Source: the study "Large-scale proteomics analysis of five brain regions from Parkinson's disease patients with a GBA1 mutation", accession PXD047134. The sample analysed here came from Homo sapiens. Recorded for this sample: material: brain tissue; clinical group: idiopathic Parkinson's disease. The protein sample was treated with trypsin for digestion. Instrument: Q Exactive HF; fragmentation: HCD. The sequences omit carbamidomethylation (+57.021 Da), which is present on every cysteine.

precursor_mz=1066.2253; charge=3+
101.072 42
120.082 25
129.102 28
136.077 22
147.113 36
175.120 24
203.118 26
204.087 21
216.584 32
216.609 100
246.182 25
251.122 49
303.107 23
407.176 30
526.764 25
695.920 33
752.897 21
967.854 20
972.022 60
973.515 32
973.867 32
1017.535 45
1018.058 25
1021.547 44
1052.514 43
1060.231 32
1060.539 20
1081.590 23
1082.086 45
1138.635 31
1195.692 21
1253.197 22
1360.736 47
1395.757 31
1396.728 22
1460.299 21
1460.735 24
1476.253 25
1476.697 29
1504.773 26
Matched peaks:
147.113: y1
246.182: y2
695.920: y12^2
1017.535: y17^2
1081.590: y18^2
1395.757: y24^2
973.515: y25^3
407.176: b3
1476.253: b25^2
129.102: y1-H2O
251.122: a2
1060.231: precursor-H2O^3
1060.539: precursor-NH3^3
101.072: imm. Q
120.082: imm. F
136.077: imm. Y
1082.086: y18^2+i
Candidate sequences:
1. FMQASEDLLKEHYVDLKDRPFFAGLVK	60%